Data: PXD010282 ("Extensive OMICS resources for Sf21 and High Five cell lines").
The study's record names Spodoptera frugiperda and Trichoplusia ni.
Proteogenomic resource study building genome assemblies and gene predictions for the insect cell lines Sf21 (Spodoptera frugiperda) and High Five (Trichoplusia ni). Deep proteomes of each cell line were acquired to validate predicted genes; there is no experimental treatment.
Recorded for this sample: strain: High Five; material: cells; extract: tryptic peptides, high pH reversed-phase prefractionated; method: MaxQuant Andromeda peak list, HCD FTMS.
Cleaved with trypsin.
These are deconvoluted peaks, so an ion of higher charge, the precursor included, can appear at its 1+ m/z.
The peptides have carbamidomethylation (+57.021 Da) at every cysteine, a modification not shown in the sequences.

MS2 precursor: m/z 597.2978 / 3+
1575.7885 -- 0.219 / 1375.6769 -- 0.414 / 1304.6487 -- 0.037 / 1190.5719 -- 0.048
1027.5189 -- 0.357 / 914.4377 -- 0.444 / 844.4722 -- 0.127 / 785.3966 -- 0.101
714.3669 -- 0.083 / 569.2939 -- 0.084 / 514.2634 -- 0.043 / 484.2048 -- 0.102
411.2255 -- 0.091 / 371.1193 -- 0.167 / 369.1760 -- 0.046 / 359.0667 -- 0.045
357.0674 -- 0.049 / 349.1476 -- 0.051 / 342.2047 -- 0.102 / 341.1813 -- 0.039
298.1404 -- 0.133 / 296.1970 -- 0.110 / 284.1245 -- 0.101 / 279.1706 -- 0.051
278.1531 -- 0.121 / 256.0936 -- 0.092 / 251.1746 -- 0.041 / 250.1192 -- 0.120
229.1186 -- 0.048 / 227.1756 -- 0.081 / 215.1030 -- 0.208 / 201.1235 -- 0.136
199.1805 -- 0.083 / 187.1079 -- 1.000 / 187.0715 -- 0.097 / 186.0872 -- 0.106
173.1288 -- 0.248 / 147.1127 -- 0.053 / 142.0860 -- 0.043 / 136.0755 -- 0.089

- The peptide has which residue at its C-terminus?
  Lysine, symbol K.

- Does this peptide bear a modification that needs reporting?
  No, nothing to report.

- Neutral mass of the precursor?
  M = (m/z − 1.00728) × 3 = 1788.872 Da.

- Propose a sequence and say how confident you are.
  DVSIANYIEAHEAVMK, confident

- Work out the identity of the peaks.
  136.0755: imm Y
147.1127: y1
173.1288: internal-SI-CO
186.0872: internal-AN
187.1079: a2
201.1235: internal-SI
215.1030: b2
278.1531: y2
284.1245: b3-H2O
349.1476: internal-ANY
514.2634: y9 2+
714.3669: y6
785.3966: y7
914.4377: y8
1027.5189: y9
1190.5719: y10
1304.6487: y11
1375.6769: y12
1575.7885: y14